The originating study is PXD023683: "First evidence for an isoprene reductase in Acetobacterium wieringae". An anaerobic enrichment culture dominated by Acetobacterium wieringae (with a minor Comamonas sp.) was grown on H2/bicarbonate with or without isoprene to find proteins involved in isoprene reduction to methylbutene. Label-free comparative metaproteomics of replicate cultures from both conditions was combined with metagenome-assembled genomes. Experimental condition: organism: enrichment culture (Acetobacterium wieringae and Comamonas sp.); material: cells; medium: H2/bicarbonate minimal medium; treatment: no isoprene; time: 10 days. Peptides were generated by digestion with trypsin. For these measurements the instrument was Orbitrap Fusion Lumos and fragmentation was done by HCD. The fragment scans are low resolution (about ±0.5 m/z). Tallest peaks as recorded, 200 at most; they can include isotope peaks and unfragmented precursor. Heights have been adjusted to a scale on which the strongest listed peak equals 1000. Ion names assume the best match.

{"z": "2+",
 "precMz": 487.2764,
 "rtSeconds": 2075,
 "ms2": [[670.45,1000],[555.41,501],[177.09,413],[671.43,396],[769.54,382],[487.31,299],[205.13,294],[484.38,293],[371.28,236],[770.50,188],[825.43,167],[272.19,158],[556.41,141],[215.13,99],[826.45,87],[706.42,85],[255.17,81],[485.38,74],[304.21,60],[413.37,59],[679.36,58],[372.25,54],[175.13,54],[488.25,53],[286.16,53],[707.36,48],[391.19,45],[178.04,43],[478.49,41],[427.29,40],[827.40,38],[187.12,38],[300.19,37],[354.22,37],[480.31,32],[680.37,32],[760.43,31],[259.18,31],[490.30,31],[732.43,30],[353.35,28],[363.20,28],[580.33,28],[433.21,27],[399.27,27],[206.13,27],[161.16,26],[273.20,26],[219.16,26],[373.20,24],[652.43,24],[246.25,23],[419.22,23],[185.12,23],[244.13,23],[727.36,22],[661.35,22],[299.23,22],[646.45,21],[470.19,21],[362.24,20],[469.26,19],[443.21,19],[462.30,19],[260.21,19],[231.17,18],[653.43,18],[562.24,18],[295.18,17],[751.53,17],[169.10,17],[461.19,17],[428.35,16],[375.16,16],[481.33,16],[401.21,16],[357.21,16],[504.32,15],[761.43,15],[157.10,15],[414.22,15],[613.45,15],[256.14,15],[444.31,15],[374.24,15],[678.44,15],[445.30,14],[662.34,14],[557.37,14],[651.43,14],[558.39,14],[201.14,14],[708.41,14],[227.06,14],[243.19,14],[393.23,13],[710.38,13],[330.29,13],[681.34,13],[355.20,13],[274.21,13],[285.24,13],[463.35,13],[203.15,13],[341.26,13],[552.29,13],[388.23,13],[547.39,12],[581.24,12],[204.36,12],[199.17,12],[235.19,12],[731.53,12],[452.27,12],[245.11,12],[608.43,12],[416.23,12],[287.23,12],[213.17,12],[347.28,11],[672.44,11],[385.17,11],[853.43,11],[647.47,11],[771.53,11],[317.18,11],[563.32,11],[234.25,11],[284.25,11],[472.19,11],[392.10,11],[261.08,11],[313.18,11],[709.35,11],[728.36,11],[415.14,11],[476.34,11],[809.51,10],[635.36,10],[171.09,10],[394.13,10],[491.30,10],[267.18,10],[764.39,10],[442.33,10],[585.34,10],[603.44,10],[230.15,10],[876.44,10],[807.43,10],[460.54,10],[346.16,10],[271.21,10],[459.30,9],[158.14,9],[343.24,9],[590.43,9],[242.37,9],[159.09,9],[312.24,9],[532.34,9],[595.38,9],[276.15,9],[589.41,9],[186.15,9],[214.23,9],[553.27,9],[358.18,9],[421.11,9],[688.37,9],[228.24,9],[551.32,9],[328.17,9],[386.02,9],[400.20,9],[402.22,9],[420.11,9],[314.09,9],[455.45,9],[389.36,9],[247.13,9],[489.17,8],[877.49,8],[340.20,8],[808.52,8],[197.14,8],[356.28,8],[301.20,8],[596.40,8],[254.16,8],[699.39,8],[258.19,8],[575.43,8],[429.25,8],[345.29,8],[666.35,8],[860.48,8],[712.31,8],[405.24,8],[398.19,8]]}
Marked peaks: 175.13 (y1+) | 272.19 (y2+) | 371.28 (y3+) | 484.38 (y4+) | 555.41 (y5+) | 670.45 (y6+) | 769.54 (y7+) | 205.13 (b2+) | 304.21 (b3+) | 419.22 (b4+) | 490.30 (b5+) | 255.17 (y2-NH3+) | 353.35 (y3-H2O+) | 354.22 (y3-NH3+) | 652.43 (y6-H2O+) | 187.12 (b2-H2O+) | 286.16 (b3-H2O+) | 177.09 (a2+) | 391.19 (a4+) | 372.25 (y3+ 13C) | 420.11 (b4+ 13C) | 485.38 (y4+ 13C) | 491.30 (b5+ 13C) | 556.41 (y5+ 13C) | 671.43 (y6+ 13C) | 770.50 (y7+ 13C)
Rank 1: GFVDAIVPR
ID confidence: 99%
Could also be: n/a
Modifications: none; Matched intensity: 58%; Bonds covered: 7 of 8; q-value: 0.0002; Precursor neutral mass: 972.538 Da; Order not shown by the fragments: G1-F2